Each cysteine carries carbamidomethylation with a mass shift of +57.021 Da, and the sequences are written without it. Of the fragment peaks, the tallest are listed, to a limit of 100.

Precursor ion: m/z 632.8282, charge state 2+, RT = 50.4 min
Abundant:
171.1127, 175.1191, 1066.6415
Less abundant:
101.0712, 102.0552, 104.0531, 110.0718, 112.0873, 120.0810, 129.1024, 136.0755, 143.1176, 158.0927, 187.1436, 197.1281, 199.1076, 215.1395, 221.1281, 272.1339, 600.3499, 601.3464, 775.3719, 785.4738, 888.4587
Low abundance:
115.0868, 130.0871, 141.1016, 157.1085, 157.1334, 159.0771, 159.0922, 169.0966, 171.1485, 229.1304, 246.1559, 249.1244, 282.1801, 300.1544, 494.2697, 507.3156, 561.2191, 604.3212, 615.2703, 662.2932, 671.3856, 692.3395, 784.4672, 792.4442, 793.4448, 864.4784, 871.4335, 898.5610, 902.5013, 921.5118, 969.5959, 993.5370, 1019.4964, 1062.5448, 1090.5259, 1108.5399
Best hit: RDENFLIMAR 0.99
Modifications: none
Formula: C54H89N17O16S
Calculated mass: 1263.6394 Da
Matched intensity: 36%
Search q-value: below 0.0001
Protein match: Methylisocitrate lyase (prpB, A0AAD3ZYM9)
Order not fixed by the main ion series: N4-F5
Annotated peaks:
y1: 175.1191
imm F: 120.0810
b6: 775.3719
y1-NH3: 158.0927
b7: 888.4587
imm M: 104.0531
imm R-NH3: 112.0873
imm E: 102.0552
b2: 272.1339
y2: 246.1559
a9: 1062.5448
y9: 1108.5399
b9: 1090.5259
b8: 1019.4964
y1-H2O: 157.1085
b5: 662.2932
y8: 993.5370
y7: 864.4784
b7-NH3: 871.4335
y2-NH3: 229.1304

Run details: The specimen is from Microbacterium sp. Recorded for this sample: strain: HG3. Peptides were generated by digestion with trypsin. The data come from Q Exactive HF.